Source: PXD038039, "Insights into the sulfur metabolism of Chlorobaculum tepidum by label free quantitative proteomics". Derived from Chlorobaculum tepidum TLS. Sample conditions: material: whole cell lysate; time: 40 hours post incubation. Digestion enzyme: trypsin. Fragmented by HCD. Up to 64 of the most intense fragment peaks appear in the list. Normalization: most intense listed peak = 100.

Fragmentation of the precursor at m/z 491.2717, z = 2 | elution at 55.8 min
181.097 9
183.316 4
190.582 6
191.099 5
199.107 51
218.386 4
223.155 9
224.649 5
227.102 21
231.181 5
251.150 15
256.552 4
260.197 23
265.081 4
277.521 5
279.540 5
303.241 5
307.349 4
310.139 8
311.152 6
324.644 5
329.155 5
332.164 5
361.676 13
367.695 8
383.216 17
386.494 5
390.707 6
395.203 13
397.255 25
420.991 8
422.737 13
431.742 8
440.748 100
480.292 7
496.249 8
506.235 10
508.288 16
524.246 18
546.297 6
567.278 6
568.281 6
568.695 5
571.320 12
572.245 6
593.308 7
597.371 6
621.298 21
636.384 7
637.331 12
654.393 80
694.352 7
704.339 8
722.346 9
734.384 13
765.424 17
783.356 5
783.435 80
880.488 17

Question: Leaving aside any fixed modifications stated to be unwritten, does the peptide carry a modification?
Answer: Nope.

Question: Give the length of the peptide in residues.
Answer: Peptide length = 9 residues.

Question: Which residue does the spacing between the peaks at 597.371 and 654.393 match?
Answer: The difference is 57.022, which corresponds to glycine (G), residue mass 57.021.

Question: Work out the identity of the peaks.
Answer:
| m/z | ion |
|---|---|
| 260.20 | y2 |
| 397.26 | y3 |
| 597.37 | y5 |
| 654.39 | y6 |
| 783.44 | y7 |
| 880.49 | y8 |
| 440.75 | y8++ |
| 199.11 | b2 |
| 722.35 | b7 |
| 361.68 | b7++ |
| 636.38 | y6-H2O |
| 765.42 | y7-H2O |
| 383.22 | y7-H2O++ |
| 431.74 | y8-H2O++ |
| 181.10 | b2-H2O |
| 310.14 | b3-H2O |
| 567.28 | b6-H2O |
| 704.34 | b7-H2O |
| 694.35 | a7 |
| 223.16 | int(HI-CO) |
| 227.10 | int(PE) |
| 251.15 | int(HI) |
| 395.20 | int(GTVH) |
| 621.30 | int(PEGTVH) |

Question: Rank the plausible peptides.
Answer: TPEGTVHIK 0.99

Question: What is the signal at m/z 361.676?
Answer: m/z: 361.676 | Ion: b7++ | Description: the first 7 residues (TPEGTVH), charge 2+

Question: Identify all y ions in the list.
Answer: y2, y3, y5, y6, y7 and y8.

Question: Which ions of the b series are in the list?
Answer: b2 and b7.

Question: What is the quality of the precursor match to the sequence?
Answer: A theoretical m/z of 491.2718 puts the error at -0.3 ppm.